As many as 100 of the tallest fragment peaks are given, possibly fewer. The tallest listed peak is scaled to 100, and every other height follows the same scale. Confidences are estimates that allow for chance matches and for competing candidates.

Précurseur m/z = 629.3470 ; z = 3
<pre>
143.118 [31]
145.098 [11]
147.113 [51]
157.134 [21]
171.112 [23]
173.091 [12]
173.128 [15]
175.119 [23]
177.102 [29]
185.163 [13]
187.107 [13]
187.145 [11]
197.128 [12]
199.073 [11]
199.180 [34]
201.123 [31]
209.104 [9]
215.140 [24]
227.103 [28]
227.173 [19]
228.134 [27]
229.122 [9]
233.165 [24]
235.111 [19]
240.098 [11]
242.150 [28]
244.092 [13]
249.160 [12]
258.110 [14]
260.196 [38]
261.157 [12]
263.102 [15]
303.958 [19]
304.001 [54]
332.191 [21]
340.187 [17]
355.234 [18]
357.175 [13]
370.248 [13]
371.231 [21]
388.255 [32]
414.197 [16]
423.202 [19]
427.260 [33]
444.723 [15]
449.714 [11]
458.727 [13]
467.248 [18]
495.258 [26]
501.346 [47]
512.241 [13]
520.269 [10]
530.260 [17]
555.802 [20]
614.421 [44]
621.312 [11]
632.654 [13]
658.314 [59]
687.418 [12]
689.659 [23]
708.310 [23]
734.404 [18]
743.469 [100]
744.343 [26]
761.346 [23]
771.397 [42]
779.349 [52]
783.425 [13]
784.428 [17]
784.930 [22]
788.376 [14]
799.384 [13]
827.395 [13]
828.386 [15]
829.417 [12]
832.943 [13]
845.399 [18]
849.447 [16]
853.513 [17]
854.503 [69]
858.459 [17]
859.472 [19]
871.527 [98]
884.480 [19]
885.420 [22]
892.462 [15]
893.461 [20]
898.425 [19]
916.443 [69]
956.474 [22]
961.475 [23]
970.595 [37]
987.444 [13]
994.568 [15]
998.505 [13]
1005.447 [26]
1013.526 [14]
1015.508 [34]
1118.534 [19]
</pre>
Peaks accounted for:
y(1): 147.113
y(2): 260.196
int. LLQ: 355.234
int. VQE: 357.175
y(3)-H2O: 370.248
y(3)-NH3: 371.231
y(3): 388.255
b(8)-H2O²⁺: 414.197
b(8)²⁺: 423.202
y(7)-H2O²⁺: 427.260
b(9)-H2O²⁺: 449.714
b(9)²⁺: 458.727
y(4): 501.346
b(5)-H2O: 512.241
b(5): 530.260
y(5): 614.421
y(13)-NH3²⁺: 734.404
y(6): 743.469
b(7): 744.343
b(8)-H2O: 827.395
b(8)-NH3: 828.386
b(8): 845.399
y(7)-H2O: 853.513
y(7)-NH3: 854.503
y(7): 871.527
b(9)-H2O: 898.425
b(9): 916.443
y(8): 970.595
b(10): 1015.508
Hits:
#1 ASKDQVDTAVQELLQLK, probability 99%
Chemical formula: C81H140N22O29
Precursor error: +1.9 ppm
Intensity explained: 40%
Cleavages seen: 11 of 16
From protein: Bifunctional glutamate/proline--tRNA ligase (EPRS1, A0AAA9TMZ2)
Protein positions: 929-945
Species: Bos taurus
Measured neutral mass: 1885.019 Da

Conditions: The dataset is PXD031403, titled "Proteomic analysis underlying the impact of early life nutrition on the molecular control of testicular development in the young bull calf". Sample organism: Bos taurus. Sample conditions: material: testes parenchyma. The peptides result from digestion with trypsin. How were the spectra acquired? On Q Exactive, using HCD.